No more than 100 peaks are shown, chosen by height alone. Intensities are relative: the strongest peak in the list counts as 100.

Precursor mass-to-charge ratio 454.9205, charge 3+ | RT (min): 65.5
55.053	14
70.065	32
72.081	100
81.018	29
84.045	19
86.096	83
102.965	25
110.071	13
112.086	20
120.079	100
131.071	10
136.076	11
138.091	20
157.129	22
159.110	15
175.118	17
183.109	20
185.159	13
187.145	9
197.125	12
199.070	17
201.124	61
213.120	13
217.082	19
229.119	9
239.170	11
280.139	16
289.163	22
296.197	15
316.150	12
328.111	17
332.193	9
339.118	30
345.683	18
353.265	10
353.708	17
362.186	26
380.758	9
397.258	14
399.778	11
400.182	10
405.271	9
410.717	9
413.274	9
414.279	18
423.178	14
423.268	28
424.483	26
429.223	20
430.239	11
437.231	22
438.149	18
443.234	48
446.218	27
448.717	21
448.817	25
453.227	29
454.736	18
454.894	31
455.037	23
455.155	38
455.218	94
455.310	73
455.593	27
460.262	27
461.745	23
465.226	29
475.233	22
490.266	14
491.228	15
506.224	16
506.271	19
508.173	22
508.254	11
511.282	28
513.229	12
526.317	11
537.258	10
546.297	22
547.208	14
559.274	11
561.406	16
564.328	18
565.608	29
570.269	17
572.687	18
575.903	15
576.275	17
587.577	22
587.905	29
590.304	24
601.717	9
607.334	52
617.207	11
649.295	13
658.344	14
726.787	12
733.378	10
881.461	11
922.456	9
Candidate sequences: {"EVIVSEVFK[Carbamyl]NR": 0.90}
Theoretical neutral mass: 1361.7303 Da | Explained intensity: 31% | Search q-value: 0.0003 | From protein: ABC transporter substrate-binding protein (dppA, I3R0P6) | Protein's organism: Haloferax mediterranei | Precursor neutral mass: 1361.740 Da | Order taken from the database: E1-V2, S5-E6
Assigned peaks: y1 +R (175.118), y2 +N (289.163), y3 +K[Carbamyl] (460.262), y4 +F (607.334), y5^2+ +V (353.708), y7^2+ +SE (461.745), y8^2+ +V (511.282), b2 +EV (229.119), y3-17 (443.234), y4-17 (590.304), y7-17^2+ (453.227), b4-18 (423.268), a2 (201.124), internal VSE (316.150), imm. V (72.081), imm. E-18 (84.045), imm. L/I (86.096), imm. F (120.079)

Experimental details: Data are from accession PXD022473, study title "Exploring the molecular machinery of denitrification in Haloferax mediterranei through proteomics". The sample derives from Haloferax mediterranei ATCC 33500. Sample conditions: strain: R-4 (ATCC 33500); material: membrane fraction (detergent micelles); genotype: wild type; treatment: anaerobic with 50 mM nitrate (denitrifying); time: 6 days anaerobic incubation; medium: 20% salt water with 0.5% yeast extract; extract: Triton X-100 solubilised membrane proteins; method: reversed-phase peptide LC, positive ESI QTOF, Auto MS/MS. The digestion used trypsin. Fragmentation was carried out by CID.